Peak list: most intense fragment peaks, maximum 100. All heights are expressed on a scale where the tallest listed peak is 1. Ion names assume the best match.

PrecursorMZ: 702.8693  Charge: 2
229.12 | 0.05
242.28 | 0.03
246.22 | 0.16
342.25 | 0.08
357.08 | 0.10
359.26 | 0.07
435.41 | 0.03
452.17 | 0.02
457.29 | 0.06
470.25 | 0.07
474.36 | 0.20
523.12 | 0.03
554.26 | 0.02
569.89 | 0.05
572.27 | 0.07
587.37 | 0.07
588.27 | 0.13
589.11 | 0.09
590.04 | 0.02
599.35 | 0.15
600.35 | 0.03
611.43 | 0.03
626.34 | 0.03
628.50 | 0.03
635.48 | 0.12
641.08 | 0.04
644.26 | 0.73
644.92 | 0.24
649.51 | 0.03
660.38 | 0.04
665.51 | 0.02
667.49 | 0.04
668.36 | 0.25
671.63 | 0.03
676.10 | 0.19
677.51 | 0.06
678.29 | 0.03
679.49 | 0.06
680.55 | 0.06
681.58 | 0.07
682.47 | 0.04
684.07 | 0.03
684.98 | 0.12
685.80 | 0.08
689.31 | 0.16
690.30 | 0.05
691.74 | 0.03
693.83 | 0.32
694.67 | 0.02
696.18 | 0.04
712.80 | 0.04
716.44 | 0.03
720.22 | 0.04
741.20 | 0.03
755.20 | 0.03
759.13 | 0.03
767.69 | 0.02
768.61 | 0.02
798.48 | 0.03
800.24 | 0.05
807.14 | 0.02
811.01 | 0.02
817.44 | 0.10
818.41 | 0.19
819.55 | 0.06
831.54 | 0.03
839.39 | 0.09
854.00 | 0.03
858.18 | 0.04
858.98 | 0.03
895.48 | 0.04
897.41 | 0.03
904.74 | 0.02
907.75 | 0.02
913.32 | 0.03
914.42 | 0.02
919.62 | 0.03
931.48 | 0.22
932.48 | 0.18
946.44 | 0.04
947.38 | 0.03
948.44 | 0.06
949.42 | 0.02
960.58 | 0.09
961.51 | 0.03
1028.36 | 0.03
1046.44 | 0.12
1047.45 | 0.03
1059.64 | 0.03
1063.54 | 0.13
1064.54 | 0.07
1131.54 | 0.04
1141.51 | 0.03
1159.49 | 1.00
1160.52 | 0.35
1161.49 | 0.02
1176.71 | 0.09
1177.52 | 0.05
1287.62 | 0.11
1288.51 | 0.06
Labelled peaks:
246.22: y2
359.26: y3
474.36: y4
587.37: y5
716.44: y6
817.44: y7
948.44: y8
1063.54: y9
1176.71: y10
588.27: b5
689.31: b6
818.41: b7
931.48: b8
1046.44: b9
1159.49: b10
1287.62: b11
644.26: b11^2
1028.36: b9-H2O
1141.51: b10-H2O
1131.54: a10
693.83: precursor-H2O^2
690.30: b6+i
819.55: b7+i
949.42: y8+i
1047.45: b9+i
1064.54: y9+i
1160.52: b10+i
1177.52: y10+i
1288.51: b11+i
Putative peptide: DLLDMTEIDLKV
ID confidence: very strong, 99%
Elemental formula: C61H105N13O22S; Calculated monoisotopic mass: 1403.7218 Da; Error: +1.6 ppm; Protein's organism: Eubacterium limosum; Precursor neutral mass: 1403.724 Da; Order not fixed by the main ion series: D1-L2

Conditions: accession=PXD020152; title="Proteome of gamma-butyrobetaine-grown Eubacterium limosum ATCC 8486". The sample derives from Eubacterium limosum. Proteome of Eubacterium limosum grown on gamma-butyrobetaine to identify enzymes for its demethylation. Four biological replicate cultures were analyzed; comparison to lactate-grown cells comes from earlier datasets. Recorded for this sample: strain: ATCC 8486; genome: CP019962.1; material: cells; treatment: gamma-butyrobetaine as growth substrate; dose: 50 mM; medium: defined anaerobic low salt medium. Enzyme: trypsin. MS used: Orbitrap Fusion. Fragments were measured at unit resolution, so match them within 0.5 m/z.